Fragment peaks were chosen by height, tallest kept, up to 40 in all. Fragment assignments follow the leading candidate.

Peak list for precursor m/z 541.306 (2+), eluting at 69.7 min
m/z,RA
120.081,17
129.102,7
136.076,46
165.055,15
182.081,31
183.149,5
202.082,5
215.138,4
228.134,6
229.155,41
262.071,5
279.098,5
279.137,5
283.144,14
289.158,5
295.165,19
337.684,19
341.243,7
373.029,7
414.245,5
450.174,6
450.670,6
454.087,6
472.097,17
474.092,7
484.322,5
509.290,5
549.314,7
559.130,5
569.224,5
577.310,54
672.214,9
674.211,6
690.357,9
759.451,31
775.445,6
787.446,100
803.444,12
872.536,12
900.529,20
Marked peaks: 182.08 y1+, 295.17 y2+, 414.25 b4+, 577.31 b5+, 289.16 b5++, 337.68 b6++, 787.45 b7+, 900.53 b8+, 549.31 a5+, 759.45 a7+, 872.54 a8+, 136.08 imm. Y
Suggested sequence: RSAVYPLLY, probability 99%
Chemical formula: C52H80N12O13; Intensity explained: 59%; Cleavages seen: 5 of 8; Source protein: Nuclear receptor corepressor 2 (NCOR2, Q9Y618); Species: Homo sapiens; Residues the ladder does not order: R1-V4

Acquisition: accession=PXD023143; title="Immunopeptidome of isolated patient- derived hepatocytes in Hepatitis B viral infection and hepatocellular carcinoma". The sample under study is from Homo sapiens. Experimental condition: extract: HLA-I bound peptides (immunoprecipitation). Proteolytic digestion was not part of the sample preparation. The fragmentation method was HCD, and the measurements were made on Orbitrap Fusion Lumos.